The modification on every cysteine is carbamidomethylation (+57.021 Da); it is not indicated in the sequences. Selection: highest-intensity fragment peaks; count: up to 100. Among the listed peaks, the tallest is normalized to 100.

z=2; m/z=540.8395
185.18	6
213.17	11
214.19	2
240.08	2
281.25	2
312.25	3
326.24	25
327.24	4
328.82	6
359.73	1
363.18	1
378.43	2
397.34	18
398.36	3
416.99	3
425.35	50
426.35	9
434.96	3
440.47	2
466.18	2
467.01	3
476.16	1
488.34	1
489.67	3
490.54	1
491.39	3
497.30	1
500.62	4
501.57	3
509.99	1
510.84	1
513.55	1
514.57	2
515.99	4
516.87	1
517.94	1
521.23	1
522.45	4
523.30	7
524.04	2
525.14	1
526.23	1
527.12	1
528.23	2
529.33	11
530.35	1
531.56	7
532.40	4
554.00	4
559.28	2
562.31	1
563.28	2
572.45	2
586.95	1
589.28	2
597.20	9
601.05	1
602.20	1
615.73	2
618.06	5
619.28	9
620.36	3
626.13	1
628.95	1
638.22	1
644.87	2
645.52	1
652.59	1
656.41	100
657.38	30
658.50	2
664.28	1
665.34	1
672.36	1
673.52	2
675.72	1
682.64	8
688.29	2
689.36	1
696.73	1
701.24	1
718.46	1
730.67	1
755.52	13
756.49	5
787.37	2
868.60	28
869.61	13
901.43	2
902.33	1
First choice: VLLVPAAELR
Chance of being right: 99%
PTMs: none
Chemical formula: C50H89N13O13
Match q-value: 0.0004
Taxon: Chlamydomonas reinhardtii
Fragment assignments:
656.41	y6
425.35	b4
657.38	y6 iso1
868.60	y8
326.24	b3
397.34	a4
755.52	y7
869.61	y8 iso1
213.17	b2
426.35	b4 iso1
185.18	a2
328.82	y6++
756.49	y7 iso1
522.45	b5
491.39	y9++
434.96	y8++

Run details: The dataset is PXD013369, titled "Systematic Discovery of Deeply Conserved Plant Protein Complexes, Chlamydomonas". Organism of origin: Chlamydomonas reinhardtii. Experimental condition: run type: fraction series; strain: UTEX 2337 (cell wall-less); material: whole cells; extract: nuclear extract (CelLytic PN kit); method: size exclusion fractionation (BioSep-SEC-s4000), Orbitrap Fusion; fraction: 34. The protease here was trypsin. Fragment m/z values are accurate only to about 0.5.